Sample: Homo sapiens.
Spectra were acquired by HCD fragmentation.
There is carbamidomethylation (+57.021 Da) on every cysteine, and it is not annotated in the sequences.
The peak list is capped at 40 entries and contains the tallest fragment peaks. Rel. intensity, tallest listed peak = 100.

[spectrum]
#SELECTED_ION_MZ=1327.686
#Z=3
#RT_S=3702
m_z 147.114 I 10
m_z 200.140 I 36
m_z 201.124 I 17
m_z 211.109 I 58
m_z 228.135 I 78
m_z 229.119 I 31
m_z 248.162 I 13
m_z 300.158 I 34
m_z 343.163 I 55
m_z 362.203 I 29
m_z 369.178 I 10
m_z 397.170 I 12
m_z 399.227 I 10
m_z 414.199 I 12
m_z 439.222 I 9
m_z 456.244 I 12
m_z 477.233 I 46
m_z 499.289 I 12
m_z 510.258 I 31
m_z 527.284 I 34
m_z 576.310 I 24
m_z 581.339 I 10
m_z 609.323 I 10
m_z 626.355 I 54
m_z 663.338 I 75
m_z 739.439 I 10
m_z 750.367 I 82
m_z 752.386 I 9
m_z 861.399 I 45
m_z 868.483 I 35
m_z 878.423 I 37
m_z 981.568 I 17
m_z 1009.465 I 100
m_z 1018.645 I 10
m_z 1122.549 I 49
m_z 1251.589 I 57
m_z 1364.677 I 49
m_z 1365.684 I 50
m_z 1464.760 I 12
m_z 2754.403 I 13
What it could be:
1. (ac)-YFYSLFSETINTELLKNLDLAVLELMQSSVDNTK [0.85]
Matched intensity: 71% | Cleavages seen: 11 of 33 | Protein: DNA-dependent protein kinase catalytic subunit (PRKDC, P78527) | Observed mass: 3980.036 Da
Labelled peaks:
* 147.114 = y1
* 248.162 = y2
* 362.203 = y3
* 477.233 = y4
* 663.338 = y6
* 750.367 = y7
* 878.423 = y8
* 1009.465 = y9
* 1122.549 = y10
* 1251.589 = y11
* 1364.677 = y12
* 861.399 = y8-NH3
* 200.140 = int IN-CO
* 201.124 = int SL
* 228.135 = int IN
* 229.119 = int LD
* 300.158 = int DLA
* 343.163 = int NLD
* 399.227 = int DLAV
* 456.244 = int NLDL
* 1365.684 = y12 isotope